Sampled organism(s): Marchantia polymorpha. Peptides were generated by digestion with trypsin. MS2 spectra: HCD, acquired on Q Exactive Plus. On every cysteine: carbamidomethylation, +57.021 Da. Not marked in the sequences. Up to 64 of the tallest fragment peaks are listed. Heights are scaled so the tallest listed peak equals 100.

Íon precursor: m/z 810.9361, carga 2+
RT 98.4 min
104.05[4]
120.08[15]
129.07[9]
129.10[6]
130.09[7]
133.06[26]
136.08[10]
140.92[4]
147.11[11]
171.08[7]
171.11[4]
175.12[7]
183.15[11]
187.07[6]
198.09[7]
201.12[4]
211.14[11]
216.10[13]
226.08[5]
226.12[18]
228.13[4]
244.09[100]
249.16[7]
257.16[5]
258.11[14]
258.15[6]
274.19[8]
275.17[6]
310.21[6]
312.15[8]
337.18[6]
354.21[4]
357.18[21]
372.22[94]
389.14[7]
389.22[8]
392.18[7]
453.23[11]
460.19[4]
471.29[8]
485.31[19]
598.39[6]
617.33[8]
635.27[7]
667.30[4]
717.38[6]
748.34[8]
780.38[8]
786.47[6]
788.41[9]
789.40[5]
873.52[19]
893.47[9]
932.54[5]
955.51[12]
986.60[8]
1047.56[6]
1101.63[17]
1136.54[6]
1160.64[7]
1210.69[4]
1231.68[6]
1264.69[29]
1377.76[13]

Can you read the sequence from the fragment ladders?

The precursor, m/z 810.9361 with charge state 2+, has neutral mass 1619.858 Da.

Reading from the C-terminal end, the y series starts at water plus a proton (19.018):
y1 147.11: +128.09 = K
y2 275.17: +128.06 = Q
y3 372.22: +97.05 = P
y4 485.31: +113.09 = L/I
y5 598.39: +113.08 = L/I
y7 873.52: +275.13 = tentatively F + Q, or K + M(+15.99), order unknown
y8 986.60: +113.08 = L/I
y9 1101.63: +115.03 = D
y10 1264.69: +163.06 = Y
MH+ - last y ion: 356.17 = a gap, not read here

b ladder (N-terminus first), start = proton (1.007):
b2 244.09: +243.08 = tentatively D + Q, or E + N, or G + W, order unknown
b3 357.18: +113.09 = L/I
b5 635.27: +278.09 = tentatively D + Y, or F + M, or M + M(+15.99), order unknown
b6 748.34: +113.07 = L/I

Result: [243.08 Da]LYDL[275.13 Da]LLPQK, incomplete where a mass is shown. Read L as L or I.

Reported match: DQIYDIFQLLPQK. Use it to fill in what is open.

Gap 243.08 -> DQ (243.086)
Gap 275.13 -> FQ (275.127)
Total: 1619.856 Da calculated, 1619.858 Da from the precursor.

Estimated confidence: very strong
Fragment matches: {"244.09": "b2", "372.22": "y3", "1264.69": "y10", "357.18": "b3", "485.31": "y4", "873.52": "y7", "226.12": "internal PQ", "1101.63": "y9", "120.08": "immonium F", "216.10": "a2", "147.11": "y1", "211.14": "internal LP", "183.15": "internal LP-CO", "136.08": "immonium Y", "389.22": "internal IFQ", "986.60": "y8", "748.34": "b6", "635.27": "b5", "392.18": "internal IYD", "130.09": "y1-NH3", "129.10": "y1-H2O", "258.15": "y2-NH3", "275.17": "y2", "598.39": "y5", "226.08": "b2-H2O", "257.16": "y2-H2O", "354.21": "y3-H2O"}